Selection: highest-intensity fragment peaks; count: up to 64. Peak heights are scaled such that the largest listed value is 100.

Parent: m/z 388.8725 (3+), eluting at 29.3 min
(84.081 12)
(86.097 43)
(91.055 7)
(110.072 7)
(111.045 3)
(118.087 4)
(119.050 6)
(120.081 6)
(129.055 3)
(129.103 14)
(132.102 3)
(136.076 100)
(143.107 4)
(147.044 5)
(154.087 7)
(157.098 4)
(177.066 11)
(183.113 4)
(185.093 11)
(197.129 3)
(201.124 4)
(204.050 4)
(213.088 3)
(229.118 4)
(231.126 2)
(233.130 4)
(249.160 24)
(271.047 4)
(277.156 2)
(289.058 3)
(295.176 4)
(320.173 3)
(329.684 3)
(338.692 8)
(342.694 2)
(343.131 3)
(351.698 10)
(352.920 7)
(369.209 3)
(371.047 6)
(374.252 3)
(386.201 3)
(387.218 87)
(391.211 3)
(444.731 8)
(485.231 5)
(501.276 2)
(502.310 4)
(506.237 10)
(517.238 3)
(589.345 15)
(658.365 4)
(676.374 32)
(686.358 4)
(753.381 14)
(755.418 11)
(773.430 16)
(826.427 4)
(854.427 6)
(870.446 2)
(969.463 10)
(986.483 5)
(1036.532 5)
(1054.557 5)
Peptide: YLDPSSQKRA
Probability correct: 0.99
Calculated mass: 1163.5935 Da; Bonds covered: 7 of 9; From protein: N-alpha-acetyltransferase 15, NatA auxiliary subunit (NAA15, Q9BXJ9); Location: 774-783; Taxon: Homo sapiens; Neutral mass: 1163.596 Da; Residues the ladder does not order: K8-A10
Peak labels:
(84.081 12) (immonium K-NH3)
(86.097 43) (immonium L/I)
(91.055 7) (unknown)
(110.072 7) (unknown)
(111.045 3) (unknown)
(118.087 4) (unknown)
(119.050 6) (unknown)
(120.081 6) (unknown)
(129.055 3) (unknown)
(129.103 14) (unknown)
(132.102 3) (unknown)
(136.076 100) (immonium Y)
(143.107 4) (unknown)
(147.044 5) (unknown)
(154.087 7) (unknown)
(157.098 4) (PS-CO internal)
(177.066 11) (unknown)
(183.113 4) (unknown)
(185.093 11) (PS internal)
(197.129 3) (unknown)
(201.124 4) (LD-CO internal)
(204.050 4) (unknown)
(213.088 3) (DP internal)
(229.118 4) (LD internal)
(231.126 2) (unknown)
(233.130 4) (unknown)
(249.160 24) (a2)
(271.047 4) (unknown)
(277.156 2) (b2)
(289.058 3) (unknown)
(295.176 4) (y5^2)
(320.173 3) (unknown)
(329.684 3) (y6-H2O^2)
(338.692 8) (y6^2)
(342.694 2) (unknown)
(343.131 3) (unknown)
(351.698 10) (unknown)
(352.920 7) (unknown)
(369.209 3) (unknown)
(371.047 6) (unknown)
(374.252 3) (y3)
(386.201 3) (unknown)
(387.218 87) (y7^2)
(391.211 3) (unknown)
(444.731 8) (y8^2)
(485.231 5) (unknown)
(501.276 2) (y9^2)
(502.310 4) (y4)
(506.237 10) (unknown)
(517.238 3) (unknown)
(589.345 15) (y5)
(658.365 4) (y6-H2O)
(676.374 32) (y6)
(686.358 4) (unknown)
(753.381 14) (unknown)
(755.418 11) (y7-H2O)
(773.430 16) (y7)
(826.427 4) (unknown)
(854.427 6) (unknown)
(870.446 2) (y8-H2O)
(969.463 10) (unknown)
(986.483 5) (unknown)
(1036.532 5) (unknown)
(1054.557 5) (unknown)

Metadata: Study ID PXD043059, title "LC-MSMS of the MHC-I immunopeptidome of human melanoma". The sample was sourced from Homo sapiens. Recorded for this sample: extract: MHC class I immunoprecipitated peptides. A protease was not used on the sample before the peptides were measured. For these measurements the instrument was orbitrap.